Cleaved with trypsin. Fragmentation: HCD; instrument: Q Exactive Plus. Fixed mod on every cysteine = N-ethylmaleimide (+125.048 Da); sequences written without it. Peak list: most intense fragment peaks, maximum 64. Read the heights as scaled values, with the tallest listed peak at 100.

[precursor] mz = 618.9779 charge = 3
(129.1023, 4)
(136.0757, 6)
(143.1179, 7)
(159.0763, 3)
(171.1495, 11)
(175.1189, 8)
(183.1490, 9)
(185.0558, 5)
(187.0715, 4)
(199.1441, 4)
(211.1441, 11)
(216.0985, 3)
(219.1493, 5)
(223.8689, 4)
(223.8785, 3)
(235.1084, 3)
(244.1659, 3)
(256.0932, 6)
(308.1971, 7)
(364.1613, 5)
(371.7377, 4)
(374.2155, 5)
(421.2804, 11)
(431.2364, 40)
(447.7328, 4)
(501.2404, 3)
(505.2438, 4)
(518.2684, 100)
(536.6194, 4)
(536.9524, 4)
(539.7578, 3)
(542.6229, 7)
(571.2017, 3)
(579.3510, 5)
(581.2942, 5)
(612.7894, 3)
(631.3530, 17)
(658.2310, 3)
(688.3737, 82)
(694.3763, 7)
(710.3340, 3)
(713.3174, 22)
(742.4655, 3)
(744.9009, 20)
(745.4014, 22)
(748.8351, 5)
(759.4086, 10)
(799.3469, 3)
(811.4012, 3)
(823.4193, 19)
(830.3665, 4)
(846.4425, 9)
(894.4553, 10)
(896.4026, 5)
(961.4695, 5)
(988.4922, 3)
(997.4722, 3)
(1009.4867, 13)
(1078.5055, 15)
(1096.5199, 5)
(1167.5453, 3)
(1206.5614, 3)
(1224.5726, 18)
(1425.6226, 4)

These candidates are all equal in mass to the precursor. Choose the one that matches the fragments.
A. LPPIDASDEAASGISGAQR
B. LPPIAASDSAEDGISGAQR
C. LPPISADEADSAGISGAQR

LPPISADEADSAGISGAQR, labeled C. For the b and y ions, the match counts are 14 for A, 11 for B and 20 for C.

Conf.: 98%
Annotated peaks: 518.27 y5; 688.37 y7; 431.24 y4; 823.42 b8; 1224.57 b13; 631.35 y6; 1078.51 b11-H2O; 1009.49 b10; 421.28 b4; 211.14 b2; 894.46 b9; 759.41 y8; 183.15 a2; 846.44 y9; 175.12 y1; 694.38 b7; 308.20 b3; 581.29 PPISAD internal; 1096.52 b11; 961.47 y10; 374.22 y3; 579.35 b6; 187.07 AD internal; 1206.56 b13-H2O; 159.08 SA internal; 501.24 y5-NH3; 216.10 SAG internal; 1167.55 b12